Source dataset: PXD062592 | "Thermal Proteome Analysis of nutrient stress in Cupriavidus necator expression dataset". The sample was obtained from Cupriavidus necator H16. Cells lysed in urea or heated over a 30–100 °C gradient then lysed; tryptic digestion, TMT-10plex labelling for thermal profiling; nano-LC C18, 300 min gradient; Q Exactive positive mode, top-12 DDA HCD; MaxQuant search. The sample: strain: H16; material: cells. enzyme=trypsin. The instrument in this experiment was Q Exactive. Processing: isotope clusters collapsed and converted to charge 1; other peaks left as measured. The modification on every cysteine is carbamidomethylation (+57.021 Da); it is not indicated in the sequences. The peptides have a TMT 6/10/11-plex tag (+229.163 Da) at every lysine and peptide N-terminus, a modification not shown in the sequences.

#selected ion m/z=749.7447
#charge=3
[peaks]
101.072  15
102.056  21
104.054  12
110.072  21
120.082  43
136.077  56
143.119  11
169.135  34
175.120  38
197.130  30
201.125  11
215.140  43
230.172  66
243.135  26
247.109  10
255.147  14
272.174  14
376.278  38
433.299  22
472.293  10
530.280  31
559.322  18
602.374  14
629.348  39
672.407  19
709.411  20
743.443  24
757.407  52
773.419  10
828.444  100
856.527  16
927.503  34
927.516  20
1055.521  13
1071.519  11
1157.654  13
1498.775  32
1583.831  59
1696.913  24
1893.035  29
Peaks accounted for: 101.072 [immonium Q]; 102.056 [immonium E]; 136.077 [immonium Y]; 175.120 [y(1)]; 201.125 [int IS]; 230.172 [cleaved tag]; 255.147 [y(2)-NH3]; 272.174 [y(2)]; 472.293 [y(4)]; 530.280 [b(3)]; 559.322 [y(5)]; 629.348 [b(4)]; 672.407 [y(6)]; 743.443 [y(7)]; 757.407 [b(5)]; 828.444 [b(6)]; 856.527 [y(8)]; 927.516 [b(7)]; 1157.654 [y(11)]
What it could be:
1. GDQVQAVYTEALAISVTPR, probability 0.99
Modified residues: only the fixed ones | Formula: C96[13C]4H164N25[15N]O32 | Theoretical neutral mass: 2246.2110 Da | Intensity explained: 52% | Backbone bonds with an ion: 13 of 18 | Source protein: DUF5666 domain-containing protein (H16_A2157, Q0K9R7)